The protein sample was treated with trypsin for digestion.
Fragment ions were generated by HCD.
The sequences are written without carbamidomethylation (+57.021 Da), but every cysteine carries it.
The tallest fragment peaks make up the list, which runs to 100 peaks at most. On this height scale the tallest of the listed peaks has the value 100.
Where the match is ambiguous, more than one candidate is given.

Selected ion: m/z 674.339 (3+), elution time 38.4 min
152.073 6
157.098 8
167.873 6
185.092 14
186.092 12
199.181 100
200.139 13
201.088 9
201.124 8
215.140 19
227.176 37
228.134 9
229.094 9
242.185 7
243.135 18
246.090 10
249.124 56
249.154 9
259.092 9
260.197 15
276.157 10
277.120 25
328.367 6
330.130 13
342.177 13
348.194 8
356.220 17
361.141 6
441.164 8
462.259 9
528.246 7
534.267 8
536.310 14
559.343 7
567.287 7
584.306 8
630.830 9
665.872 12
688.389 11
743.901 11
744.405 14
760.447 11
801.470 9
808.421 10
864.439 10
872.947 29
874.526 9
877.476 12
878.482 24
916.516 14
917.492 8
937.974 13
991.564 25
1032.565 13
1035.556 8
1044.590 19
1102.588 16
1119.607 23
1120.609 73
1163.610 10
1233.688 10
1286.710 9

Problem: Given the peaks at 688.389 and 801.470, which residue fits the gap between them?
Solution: The gap comes to 113.081. The residue that fits is leucine or isoleucine (L/I), residue mass 113.084.

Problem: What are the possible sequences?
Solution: FEEEAEEIKDLEADILK
Conf.: 0.99

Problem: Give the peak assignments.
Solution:
y2-H2O 242.185
a2 249.124
y2 260.197
b2 277.120
int(EEA) 330.130
y5 559.343
y6 688.389
y13++ 743.901
y13++ 13C 744.405
y7 801.470
y14++ 808.421
y15-NH3++ 864.439
y15++ 872.947
y8 916.516
y9 1044.590
y11 1286.710

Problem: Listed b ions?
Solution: b2.

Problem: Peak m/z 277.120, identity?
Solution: At m/z 277.120: b2, corresponding to the first 2 residues (FE), charge 1+.

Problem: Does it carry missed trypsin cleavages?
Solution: 1; cleavage was missed after K9.

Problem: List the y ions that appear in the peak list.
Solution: y2, y5, y6, y7, y8, y9, y11, y13, y14 and y15.